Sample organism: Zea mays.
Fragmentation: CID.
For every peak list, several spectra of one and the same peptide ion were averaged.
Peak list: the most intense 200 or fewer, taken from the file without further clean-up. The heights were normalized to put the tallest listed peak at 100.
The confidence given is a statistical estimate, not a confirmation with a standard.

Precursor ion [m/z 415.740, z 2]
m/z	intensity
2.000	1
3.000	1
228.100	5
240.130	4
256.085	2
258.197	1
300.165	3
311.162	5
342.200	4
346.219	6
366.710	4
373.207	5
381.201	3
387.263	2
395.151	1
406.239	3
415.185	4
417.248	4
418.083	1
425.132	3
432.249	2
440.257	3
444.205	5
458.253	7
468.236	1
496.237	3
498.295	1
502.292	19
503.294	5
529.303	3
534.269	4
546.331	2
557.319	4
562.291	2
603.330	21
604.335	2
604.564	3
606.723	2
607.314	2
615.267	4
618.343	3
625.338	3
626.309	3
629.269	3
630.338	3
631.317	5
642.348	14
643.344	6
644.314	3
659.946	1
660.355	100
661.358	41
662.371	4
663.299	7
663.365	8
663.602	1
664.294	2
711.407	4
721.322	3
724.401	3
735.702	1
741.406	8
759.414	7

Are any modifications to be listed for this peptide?
No, none.

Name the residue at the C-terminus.
Arginine, R.

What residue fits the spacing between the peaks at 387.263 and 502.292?
The peaks are 115.029 apart, matching aspartate (D) with residue mass 115.027.

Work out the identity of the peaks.
y3 +VIR 387.263, y4 +D 502.292, y5 +T 603.330, y6 +G 660.355, y7 +V 759.414, b5 444.205, y6-H2O 642.348, y7-H2O 741.406, b4-H2O 311.162, y4 M+1 503.294, y5 M+1 604.335, y6-H2O M+1 643.344, y6 M+1 661.358, y6 M+2 662.371

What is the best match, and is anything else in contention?
1. AVGTDVIR	99%

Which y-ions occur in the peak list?
y3, y4, y5, y6 and y7.

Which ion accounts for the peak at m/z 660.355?
mz=660.355; ion=y6; description=the last 6 residues (GTDVIR), charge 1+

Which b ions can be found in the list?
b5.